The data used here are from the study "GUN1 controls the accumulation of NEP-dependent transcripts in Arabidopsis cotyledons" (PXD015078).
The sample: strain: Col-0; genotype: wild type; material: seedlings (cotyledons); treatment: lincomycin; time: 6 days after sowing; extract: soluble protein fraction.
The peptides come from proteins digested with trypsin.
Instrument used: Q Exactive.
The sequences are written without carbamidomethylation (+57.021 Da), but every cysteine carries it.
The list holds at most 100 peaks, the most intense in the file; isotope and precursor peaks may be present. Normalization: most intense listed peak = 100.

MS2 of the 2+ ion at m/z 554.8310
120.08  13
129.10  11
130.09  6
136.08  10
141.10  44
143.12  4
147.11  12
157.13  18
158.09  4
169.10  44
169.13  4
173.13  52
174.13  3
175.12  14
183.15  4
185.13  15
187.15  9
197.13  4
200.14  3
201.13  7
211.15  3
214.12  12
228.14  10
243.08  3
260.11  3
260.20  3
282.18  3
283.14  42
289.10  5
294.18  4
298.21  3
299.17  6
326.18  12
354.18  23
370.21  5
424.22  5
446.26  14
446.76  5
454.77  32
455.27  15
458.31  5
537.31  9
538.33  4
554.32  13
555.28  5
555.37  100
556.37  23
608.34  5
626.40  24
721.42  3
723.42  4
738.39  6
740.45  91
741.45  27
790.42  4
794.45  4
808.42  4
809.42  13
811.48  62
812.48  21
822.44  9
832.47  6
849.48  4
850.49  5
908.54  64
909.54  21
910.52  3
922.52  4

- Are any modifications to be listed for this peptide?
  None to report.

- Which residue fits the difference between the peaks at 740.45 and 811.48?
  The distance between the peaks is 71.03, which fits the residue mass of alanine (A), 71.04.

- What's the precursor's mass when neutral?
  In daltons, 1107.647, from (m/z − 1.00728) × 2.

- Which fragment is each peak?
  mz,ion
175.12,y1 +R
458.31,y4 +GIL
626.40,y6 +AP
740.45,y7 +N
811.48,y8 +A
908.54,y9 +P
454.77,y9^2
201.13,b2 +SI
158.09,y1-NH3
538.33,y5-NH3
723.42,y7-NH3
446.26,y9-NH3^2
173.13,a2
141.10,internal PA-CO
169.10,internal PA
183.15,internal IP-CO
211.15,internal IP
282.18,internal IPA
283.14,internal PAN
354.18,internal PANA
174.13,a2 isotope
446.76,y9-NH3^2 isotope
455.27,y9^2 isotope
741.45,y7 isotope
812.48,y8 isotope
909.54,y9 isotope

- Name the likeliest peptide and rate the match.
  SIPANAPGILR (high, 99%)

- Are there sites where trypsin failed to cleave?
  No missed sites.

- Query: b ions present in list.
  b2.